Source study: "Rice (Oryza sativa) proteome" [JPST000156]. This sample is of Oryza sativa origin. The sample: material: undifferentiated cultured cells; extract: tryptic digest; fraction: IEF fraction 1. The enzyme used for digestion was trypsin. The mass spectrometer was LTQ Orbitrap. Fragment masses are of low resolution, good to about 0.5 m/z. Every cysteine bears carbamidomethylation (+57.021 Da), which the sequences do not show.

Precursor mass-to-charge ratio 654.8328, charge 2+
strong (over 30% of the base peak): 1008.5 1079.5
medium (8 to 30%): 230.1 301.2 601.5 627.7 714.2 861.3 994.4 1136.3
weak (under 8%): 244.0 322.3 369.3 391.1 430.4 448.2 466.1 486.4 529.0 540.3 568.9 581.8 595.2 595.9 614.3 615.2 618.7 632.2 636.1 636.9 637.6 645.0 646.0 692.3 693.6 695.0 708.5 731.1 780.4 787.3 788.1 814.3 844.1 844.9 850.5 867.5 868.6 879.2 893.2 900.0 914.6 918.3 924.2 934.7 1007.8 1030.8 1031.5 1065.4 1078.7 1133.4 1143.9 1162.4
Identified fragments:
y2: 230.1
y3: 301.2
y4: 448.2
y5: 595.2
b5: 601.5
precursor-H2O^2: 646.0
b6: 714.2
b7: 861.3
b8: 1008.5
b9: 1079.5
Proposed sequence: RIDSEIFFAPN
Confidence: 50%
Competing matches: RLDSEIFFAPN (confidence 50%)
The sequence fits with Ile and with Leu.
Measured neutral mass: 1307.651 Da